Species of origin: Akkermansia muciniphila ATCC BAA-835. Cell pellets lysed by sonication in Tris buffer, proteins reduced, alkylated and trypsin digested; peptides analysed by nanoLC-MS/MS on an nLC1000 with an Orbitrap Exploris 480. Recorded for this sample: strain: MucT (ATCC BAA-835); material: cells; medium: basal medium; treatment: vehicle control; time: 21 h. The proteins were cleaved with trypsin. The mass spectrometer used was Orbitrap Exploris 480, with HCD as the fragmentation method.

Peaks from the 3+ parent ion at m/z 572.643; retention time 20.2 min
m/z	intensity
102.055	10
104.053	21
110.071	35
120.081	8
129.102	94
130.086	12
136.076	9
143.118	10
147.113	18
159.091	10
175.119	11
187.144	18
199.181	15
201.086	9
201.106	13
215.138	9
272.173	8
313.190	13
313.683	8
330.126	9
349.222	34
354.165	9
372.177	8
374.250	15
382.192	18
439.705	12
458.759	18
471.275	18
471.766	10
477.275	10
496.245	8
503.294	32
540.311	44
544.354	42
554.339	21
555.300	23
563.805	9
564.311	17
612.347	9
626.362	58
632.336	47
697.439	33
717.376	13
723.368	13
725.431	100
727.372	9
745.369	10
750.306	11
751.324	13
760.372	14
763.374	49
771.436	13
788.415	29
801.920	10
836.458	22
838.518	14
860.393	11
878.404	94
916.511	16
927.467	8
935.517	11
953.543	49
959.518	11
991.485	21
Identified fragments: 102.06 [immonium E], 104.05 [immonium M], 129.10 [y1-H2O+], 130.09 [y1-NH3+], 147.11 [y1+], 199.18 [a2+], 201.09 [int EA], 313.68 [b5++], 374.25 [y3+], 382.19 [y6++], 439.71 [y7++], 477.28 [b8++], 496.25 [y8++], 503.29 [y4+], 626.36 [b5+], 632.34 [y5+], 697.44 [a6+], 725.43 [b6+], 745.37 [y12++], 763.37 [y6+], 801.92 [y13++], 838.52 [b7+], 860.39 [y7-H2O+], 878.40 [y7+], 953.54 [b8+], 991.49 [y8+]
Proposed peptide: IIRENVLDMEEARK (0.99)
Mods: none
Chemical formula: C72H126N22O24S
Calculated monoisotopic mass: 1714.9036 Da
Matched intensity: 56%
Cleavages seen: 10 of 13
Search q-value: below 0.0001
Protein: Gamma-glutamyl phosphate reductase (proA, B2UNZ6)
Position in protein: 47-60
Neutral mass: 1714.907 Da
Order not fixed by the main ion series: R3-N5, A12-R13